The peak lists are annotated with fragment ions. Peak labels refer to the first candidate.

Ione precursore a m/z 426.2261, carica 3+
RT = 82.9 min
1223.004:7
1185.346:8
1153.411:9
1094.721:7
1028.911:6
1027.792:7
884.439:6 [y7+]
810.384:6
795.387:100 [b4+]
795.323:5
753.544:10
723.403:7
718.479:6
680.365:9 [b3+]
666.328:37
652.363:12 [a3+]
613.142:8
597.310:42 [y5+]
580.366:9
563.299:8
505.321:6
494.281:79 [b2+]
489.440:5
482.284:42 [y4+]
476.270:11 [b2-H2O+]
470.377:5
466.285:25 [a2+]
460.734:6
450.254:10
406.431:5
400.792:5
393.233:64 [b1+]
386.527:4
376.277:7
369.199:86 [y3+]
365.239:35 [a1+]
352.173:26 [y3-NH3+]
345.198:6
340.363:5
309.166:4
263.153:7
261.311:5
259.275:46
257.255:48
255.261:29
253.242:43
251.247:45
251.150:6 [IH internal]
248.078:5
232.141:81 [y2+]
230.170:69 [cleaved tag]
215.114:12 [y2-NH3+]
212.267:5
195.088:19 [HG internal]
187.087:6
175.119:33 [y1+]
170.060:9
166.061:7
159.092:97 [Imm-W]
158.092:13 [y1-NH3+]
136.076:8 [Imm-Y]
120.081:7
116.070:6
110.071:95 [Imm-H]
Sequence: (+229.16)-YTWDIHGR [secure, 99%]
PTMs: a TMT 6/10/11-plex tag on the N-terminus | Cleavages seen: 7 of 7 | Organism: Mytilus galloprovincialis | Precursor neutral mass: 1275.656 Da

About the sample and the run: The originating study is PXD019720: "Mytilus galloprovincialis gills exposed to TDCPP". Organism(s): Mytilus galloprovincialis. Sample details: run type: fraction series; material: gills; mixed conditions: control, solvent control (acetone) and TDCPP 10 µg/L at 7 and 28 days; extract: high pH reversed-phase peptide fraction; fraction: fraction 5. Protein digestion was performed with trypsin. Measured on LTQ Orbitrap Elite.